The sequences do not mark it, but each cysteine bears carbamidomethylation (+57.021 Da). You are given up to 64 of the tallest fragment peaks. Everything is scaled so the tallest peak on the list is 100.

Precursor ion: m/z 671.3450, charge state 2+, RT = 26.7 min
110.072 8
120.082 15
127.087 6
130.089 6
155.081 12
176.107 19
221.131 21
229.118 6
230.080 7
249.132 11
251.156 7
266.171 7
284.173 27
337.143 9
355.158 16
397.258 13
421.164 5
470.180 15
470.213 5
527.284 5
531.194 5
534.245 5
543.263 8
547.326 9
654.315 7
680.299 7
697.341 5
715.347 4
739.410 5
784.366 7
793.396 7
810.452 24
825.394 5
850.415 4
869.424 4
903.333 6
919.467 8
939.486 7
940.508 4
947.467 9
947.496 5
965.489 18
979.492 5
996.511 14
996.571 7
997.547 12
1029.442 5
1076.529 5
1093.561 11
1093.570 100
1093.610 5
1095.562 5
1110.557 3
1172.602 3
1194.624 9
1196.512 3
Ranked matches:
1. FTPGEADNILHK: 99%
Mods: none | Theoretical neutral mass: 1340.6725 Da | Error: +2.2 ppm
Annotation: 284.173 [y2]; 397.258 [y3]; 739.410 [y6]; 810.452 [y7]; 939.486 [y8]; 996.511 [y9]; 1093.561 [y10]; 1194.624 [y11]; 979.492 [y9-NH3]; 1076.529 [y10-NH3]; 221.131 [a2]; 110.072 [imm(H)]; 120.082 [imm(F)]

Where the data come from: The sample is from Schistosoma haematobium. Experimental condition: run type: fraction series; strain: Egyptian strain; extract: OFFGEL fraction, trypsin digest; fraction: 1. Peptides were generated by digestion with trypsin. The instrument used was TripleTOF 5600.